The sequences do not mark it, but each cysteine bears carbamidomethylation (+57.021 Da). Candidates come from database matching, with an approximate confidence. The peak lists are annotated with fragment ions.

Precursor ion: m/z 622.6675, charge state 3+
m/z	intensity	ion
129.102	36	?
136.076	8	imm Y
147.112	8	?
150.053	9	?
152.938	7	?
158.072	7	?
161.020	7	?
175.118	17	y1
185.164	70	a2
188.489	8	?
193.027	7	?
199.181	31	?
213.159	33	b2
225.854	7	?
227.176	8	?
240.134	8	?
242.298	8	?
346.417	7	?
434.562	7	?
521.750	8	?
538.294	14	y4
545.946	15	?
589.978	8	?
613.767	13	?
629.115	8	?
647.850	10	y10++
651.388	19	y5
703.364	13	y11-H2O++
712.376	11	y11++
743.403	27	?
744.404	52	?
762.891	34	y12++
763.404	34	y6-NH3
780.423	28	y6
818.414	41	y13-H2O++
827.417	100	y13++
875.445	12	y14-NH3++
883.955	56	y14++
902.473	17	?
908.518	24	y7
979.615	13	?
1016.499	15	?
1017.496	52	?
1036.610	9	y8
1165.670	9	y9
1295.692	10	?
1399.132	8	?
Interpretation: VLETEEEKKELYSLR
Match probability: 0.99
Could also be: nothing close
Molecular formula: C82H136N20O29; Theoretical neutral mass: 1864.9782 Da; Mass error: +1.3 ppm; Explained intensity: 57%; Bonds covered: 12 of 14; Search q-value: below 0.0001; Precursor neutral mass: 1864.981 Da; Order taken from the database: Y12-L14

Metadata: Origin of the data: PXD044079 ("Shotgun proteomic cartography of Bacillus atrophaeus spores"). Source organism: Bacillus atrophaeus ATCC 9372. Sample conditions: strain: ATCC 9372; material: spores; extract: SDS-PAGE single band, trypsin digest. enzyme=trypsin. Measurements were performed with Q Exactive HF as the instrument.